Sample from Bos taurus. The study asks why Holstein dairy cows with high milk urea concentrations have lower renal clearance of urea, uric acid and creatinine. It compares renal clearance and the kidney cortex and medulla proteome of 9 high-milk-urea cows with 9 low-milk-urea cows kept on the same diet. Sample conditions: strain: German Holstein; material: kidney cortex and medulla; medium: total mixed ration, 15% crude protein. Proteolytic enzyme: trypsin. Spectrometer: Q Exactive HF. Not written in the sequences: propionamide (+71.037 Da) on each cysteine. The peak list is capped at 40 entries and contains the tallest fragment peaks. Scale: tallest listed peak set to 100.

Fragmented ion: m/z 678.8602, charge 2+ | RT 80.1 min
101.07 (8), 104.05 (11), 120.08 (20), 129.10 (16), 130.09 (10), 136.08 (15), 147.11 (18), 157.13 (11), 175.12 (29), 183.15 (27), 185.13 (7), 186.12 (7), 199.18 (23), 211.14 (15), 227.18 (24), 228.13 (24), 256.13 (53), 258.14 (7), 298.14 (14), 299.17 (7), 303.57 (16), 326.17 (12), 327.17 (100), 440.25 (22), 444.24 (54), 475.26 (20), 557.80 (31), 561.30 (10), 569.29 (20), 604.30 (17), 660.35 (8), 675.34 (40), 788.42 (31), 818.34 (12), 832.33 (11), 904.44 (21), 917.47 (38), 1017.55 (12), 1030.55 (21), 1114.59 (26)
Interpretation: [Formyl]-NLALELAESNVR
Confidence in the match: probable, 90%
Formula: C57H97N17O21 | Explained intensity: 51% | Cleavages seen: 8 of 11 | Taxon: Bos taurus | Measured neutral mass: 1355.706 Da
Peaks accounted for:
  157.13 internal-LA-CO
  175.12 y1
  185.13 internal-LA
  228.13 a2
  256.13 b2
  299.17 a3
  327.17 b3
  440.25 b4
  475.26 y4
  569.29 b5
  604.30 y5
  675.34 y6
  788.42 y7
  917.47 y8
  1030.55 y9